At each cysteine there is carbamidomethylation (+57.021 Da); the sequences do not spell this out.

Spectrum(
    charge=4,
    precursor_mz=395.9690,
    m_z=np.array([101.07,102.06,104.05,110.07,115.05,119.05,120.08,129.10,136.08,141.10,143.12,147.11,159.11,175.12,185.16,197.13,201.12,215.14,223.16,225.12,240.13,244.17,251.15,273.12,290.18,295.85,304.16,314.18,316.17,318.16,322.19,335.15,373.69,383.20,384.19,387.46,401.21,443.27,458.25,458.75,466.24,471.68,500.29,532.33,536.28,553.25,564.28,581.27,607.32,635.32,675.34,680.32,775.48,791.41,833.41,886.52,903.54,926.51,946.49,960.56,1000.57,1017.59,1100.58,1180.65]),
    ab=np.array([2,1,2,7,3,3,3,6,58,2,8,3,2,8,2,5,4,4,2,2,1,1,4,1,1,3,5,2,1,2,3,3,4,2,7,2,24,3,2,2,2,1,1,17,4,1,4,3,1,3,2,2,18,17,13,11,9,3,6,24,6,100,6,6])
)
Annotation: y1 147.11 | y5^2+ 290.18 | b5 635.32 | b5^2+ 318.16 | y1-H2O 129.10 | imm. E 102.06 | imm. F 120.08
Top hit: TTERFRNPVVFSK
ID confidence: 90%
Chemical formula: C71H113N21O20; Calculated mass: 1579.8471 Da; Error: -0.1 ppm; Explained intensity: 4%; Bonds covered: 3 of 12; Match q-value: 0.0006; Precursor neutral mass: 1579.847 Da

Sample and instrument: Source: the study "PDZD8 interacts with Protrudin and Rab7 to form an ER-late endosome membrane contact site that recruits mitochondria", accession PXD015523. The specimen is from Homo sapiens. Recorded for this sample: strain: HCT116; material: cells; treatment: DSP crosslinking; extract: immunoprecipitation, on-bead tryptic digest. Peptides were produced with trypsin as the protease. The mass spectrometer used for acquisition was Q Exactive Plus. The peak lists were processed by MaxQuant, which moves fragments of known charge to their 1+ m/z.